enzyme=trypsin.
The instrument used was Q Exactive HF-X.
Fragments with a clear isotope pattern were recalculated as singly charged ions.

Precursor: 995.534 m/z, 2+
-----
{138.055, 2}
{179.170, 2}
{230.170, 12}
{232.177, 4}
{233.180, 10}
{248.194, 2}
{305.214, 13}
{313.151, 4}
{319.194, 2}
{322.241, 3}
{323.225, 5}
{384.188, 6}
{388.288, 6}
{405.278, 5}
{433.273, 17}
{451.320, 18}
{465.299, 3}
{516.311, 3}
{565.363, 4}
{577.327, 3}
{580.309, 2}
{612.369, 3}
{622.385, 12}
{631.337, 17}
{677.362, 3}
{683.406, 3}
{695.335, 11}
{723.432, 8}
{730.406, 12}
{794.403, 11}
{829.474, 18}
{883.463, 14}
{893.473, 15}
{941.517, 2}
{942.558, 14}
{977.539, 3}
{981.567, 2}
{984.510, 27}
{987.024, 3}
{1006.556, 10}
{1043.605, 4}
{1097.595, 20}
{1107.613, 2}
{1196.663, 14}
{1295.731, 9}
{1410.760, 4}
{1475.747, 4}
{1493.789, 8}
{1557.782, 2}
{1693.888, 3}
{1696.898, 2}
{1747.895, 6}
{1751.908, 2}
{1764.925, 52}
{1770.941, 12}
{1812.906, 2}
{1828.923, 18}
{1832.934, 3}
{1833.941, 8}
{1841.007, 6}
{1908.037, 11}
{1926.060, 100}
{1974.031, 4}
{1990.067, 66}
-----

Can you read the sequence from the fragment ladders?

The precursor has m/z 995.534 and charge 2+, which gives a neutral mass of 1989.053 Da.

Series: y; read from: C-terminus; start: water plus a proton (19.018):
y1 451.320: +432.302 = K(+304.21)
y2 565.363: +114.043 = N
y3 622.385: +57.022 = G
y4 723.432: +101.047 = T
y5 883.463: +160.031 = C(+57.02)
y6 984.510: +101.047 = T
y7 1097.595: +113.085 = L/I
y8 1196.663: +99.068 = V
y9 1295.731: +99.068 = V
y10 1410.760: +115.029 = D
y11 1557.782: +147.022 = M(+15.99)
How far from the last y ion to MH+? 432.28 = Q with the terminal +304.21

The b series goes from the N-terminus, and its starting value is a proton (1.007):
b1 433.273: +432.266 = Q with the terminal +304.21
b2 580.309: +147.036 = M(+15.99)
b3 695.335: +115.026 = D
b4 794.403: +99.068 = V
b5 893.473: +99.070 = V
b6 1006.556: +113.083 = L/I
b7 1107.613: +101.057 = T

Peptide match [TMTpro]-QM[Oxidation]DVVITC[Carbamidomethyl]TGNK[TMTpro]; calc. mass 1989.052 Da. Note that the steps do not separate L from I.

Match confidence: near certain
Annotated peaks:
m/z 305.214: cleaved tag
m/z 405.278: a1
m/z 433.273: b1
m/z 451.320: y1
m/z 516.311: b2-64
m/z 565.363: y2
m/z 580.309: b2
m/z 622.385: y3
m/z 631.337: b3-64
m/z 695.335: b3
m/z 723.432: y4
m/z 730.406: b4-64
m/z 794.403: b4
m/z 829.474: b5-64
m/z 883.463: y5
m/z 893.473: b5
m/z 942.558: b6-64
m/z 984.510: y6
m/z 987.024: parent-17^2+
m/z 1006.556: b6
m/z 1043.605: b7-64
m/z 1097.595: y7
m/z 1107.613: b7
m/z 1196.663: y8
m/z 1295.731: y9
m/z 1410.760: y10
m/z 1475.747: b11-64
m/z 1493.789: y11-64
m/z 1557.782: y11
m/z 1990.067: parent